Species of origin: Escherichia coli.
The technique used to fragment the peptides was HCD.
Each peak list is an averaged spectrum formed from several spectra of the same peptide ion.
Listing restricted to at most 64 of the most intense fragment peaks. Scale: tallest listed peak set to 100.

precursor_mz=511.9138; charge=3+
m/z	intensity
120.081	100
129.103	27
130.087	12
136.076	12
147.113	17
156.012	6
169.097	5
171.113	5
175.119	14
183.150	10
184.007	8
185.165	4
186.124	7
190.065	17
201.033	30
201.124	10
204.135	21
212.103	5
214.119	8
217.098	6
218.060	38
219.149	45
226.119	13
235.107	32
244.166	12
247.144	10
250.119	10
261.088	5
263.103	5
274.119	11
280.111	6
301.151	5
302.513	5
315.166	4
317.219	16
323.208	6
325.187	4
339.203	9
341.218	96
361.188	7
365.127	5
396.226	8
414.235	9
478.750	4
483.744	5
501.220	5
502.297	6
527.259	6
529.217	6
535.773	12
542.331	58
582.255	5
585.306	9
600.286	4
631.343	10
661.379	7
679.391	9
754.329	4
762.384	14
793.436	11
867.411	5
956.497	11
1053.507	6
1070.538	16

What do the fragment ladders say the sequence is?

A precursor at m/z 511.9138 with charge 3+ means a neutral mass of 1532.720 Da.

Here is the y series, read from the C-terminus and starting from water plus a proton (19.018):
y1 147.113: +128.095 = K
y2 204.135: +57.022 = G
y3 317.219: +113.084 = L/I
y5 542.331: +225.112 = possibly P + Q (order not shown)
y6 679.391: +137.060 = H
y7 793.436: +114.045 = N
y8 956.497: +163.061 = Y
y9 1070.538: +114.041 = N
Between the last y ion and the whole peptide (MH+): 463.19 = residues left unassigned

b ions, from the N-terminus, starting at a proton (1.007):
b2 218.060: +217.053 = possibly C + N (order not shown)
b3 365.127: +147.067 = F

Given the precursor mass, the b ion at 365.127 and the y ion at 1070.538 break bonds that are 99.07 apart: V

Result: [gap 217.053]FVNYNH[gap 225.112]LGK, incomplete where a mass is shown. Any L could be I.

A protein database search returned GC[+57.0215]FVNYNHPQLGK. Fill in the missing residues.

217.053 Da is GC[+57.0215], whose residues add up to 217.052.
225.112 Da is PQ, whose residues add up to 225.111.
The whole peptide comes to 1532.719 Da, against 1532.720 measured.

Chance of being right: 99%
Labelled peaks:
- immonium F, 120.081
- y5, 542.331
- internal FV-CO, 219.149
- b2, 218.060
- y1-H2O, 129.103
- y2, 204.135
- y1, 147.113
- a2, 190.065
- y3, 317.219
- y9, 1070.538
- internal PQ, 226.119
- y1-NH3, 130.087
- y9++, 535.773
- immonium Y, 136.076
- y7, 793.436
- y8, 956.497
- internal FV, 247.144
- y10++, 585.306
- y6, 679.391
- internal PQL, 339.203
- internal VN, 214.119
- internal PQLG, 396.226
- internal FVN, 361.188
- y2-H2O, 186.124
- internal NYNH, 529.217
- y9-NH3++, 527.259
- y9-NH3, 1053.507
- internal LG, 171.113
- b3, 365.127
- y8++, 478.750